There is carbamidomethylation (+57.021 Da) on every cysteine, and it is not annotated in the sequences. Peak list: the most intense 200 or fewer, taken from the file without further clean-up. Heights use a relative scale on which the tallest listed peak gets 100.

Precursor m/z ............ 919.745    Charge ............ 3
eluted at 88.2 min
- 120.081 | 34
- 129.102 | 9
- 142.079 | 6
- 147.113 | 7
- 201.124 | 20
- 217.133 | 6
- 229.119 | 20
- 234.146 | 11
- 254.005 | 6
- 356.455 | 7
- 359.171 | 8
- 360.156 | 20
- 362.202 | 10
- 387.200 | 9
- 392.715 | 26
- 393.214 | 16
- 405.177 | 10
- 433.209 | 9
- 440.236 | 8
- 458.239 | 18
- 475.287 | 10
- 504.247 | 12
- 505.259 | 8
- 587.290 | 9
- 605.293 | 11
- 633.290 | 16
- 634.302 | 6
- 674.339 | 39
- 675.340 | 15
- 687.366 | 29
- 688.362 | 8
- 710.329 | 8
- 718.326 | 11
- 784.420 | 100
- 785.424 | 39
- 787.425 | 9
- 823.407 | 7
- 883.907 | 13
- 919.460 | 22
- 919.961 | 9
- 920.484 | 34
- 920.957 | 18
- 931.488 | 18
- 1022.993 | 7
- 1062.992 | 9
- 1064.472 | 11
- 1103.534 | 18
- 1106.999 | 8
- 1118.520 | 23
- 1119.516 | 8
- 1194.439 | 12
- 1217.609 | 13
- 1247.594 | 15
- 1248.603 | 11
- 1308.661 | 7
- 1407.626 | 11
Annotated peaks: 120.081 [F immonium]; 129.102 [y1-H2O]; 147.113 [y1]; 201.124 [a2]; 229.119 [b2]; 234.146 [y2]; 359.171 [int PFN]; 360.156 [int PFD]; 362.202 [y3]; 392.715 [y7++]; 393.214 [y7++ isotope]; 405.177 [int FGAE]; 433.209 [b4]; 475.287 [y4]; 504.247 [b5]; 605.293 [a6]; 633.290 [b6]; 687.366 [y6]; 718.326 [int PFDPFN]; 784.420 [y7]; 785.424 [y7 isotope]; 931.488 [y8]; 1103.534 [y10]; 1247.594 [y12]; 1248.603 [y12 isotope]; 1407.626 [y13]
Match: DLFGAEPFDPFNCGSGDFPPDIQSK
Confidence: 0.99
Modified residues: only the fixed ones
Molecular formula: C124H173N29O41S
Protein: PTB domain-containing engulfment adapter protein 1 (Gulp1, Q8K2A1)
Taxon: Mus musculus
Probable second peptide in the scan: SIWAFGPDATGPNILVDDTLPSEVDK/3 at m/z 919.79, with 458.239 [b4]; 674.339 [y6]; 787.425 [y7]; 1118.520 [y10]

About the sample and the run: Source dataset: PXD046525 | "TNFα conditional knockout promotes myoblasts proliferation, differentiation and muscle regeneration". Taxon: Mus musculus. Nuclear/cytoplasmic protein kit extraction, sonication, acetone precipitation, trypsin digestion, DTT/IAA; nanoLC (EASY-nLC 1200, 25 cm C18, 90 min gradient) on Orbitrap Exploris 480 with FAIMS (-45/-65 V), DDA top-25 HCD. Recorded for this sample: material: primary myoblasts; genotype: floxed control (Tnf flox); time: 2 days differentiation; extract: nuclear protein fraction. Proteins were proteolysed with trypsin. Peptides were fragmented with HCD and the spectra were recorded on Orbitrap Exploris 480.